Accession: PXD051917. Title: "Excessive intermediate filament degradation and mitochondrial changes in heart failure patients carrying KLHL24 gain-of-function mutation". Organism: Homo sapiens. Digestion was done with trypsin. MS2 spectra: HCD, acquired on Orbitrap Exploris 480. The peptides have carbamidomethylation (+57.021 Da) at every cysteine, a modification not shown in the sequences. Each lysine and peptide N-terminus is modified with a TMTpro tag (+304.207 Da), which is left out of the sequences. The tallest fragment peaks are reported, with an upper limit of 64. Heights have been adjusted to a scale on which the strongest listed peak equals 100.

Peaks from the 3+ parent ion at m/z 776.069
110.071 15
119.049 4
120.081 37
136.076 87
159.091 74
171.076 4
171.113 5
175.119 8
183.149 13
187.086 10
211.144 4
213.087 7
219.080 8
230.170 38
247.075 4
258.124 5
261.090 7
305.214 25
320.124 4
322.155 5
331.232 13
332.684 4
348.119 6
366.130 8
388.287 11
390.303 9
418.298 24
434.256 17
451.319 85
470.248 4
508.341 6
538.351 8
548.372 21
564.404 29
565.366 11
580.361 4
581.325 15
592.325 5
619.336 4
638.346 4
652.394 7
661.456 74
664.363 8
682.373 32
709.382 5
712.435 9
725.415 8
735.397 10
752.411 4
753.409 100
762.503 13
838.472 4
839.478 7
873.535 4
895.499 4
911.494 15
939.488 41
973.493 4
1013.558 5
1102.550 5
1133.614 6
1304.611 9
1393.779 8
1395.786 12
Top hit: EFTAWYSDMETPLK, 99%
Share of listed intensity explained: 72%
Cleavages seen: 11 of 13
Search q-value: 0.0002
Measured neutral mass: 2325.185 Da
Stretches of unproven order: S7-D8, M9-E10
Peak annotations: 753.409 -> b4, 136.076 -> imm Y, 451.319 -> y1, 159.091 -> imm W, 661.456 -> y3, 939.488 -> b5, 120.081 -> imm F, 682.373 -> b3, 564.404 -> y2, 305.214 -> cleaved tag, 434.256 -> b1, 581.325 -> b2, 911.494 -> a5, 762.503 -> y4, 183.149 -> internal PL-CO, 331.232 -> y3++, 735.397 -> b4-H2O, 1304.611 -> b8, 664.363 -> b3-H2O, 219.080 -> internal DM-CO, 725.415 -> a4, 366.130 -> internal YSD, 261.090 -> internal ME, 348.119 -> internal YSD-H2O, 1102.550 -> b6, 258.124 -> internal AW, 211.144 -> internal PL, 247.075 -> internal DM, 873.535 -> y5-H2O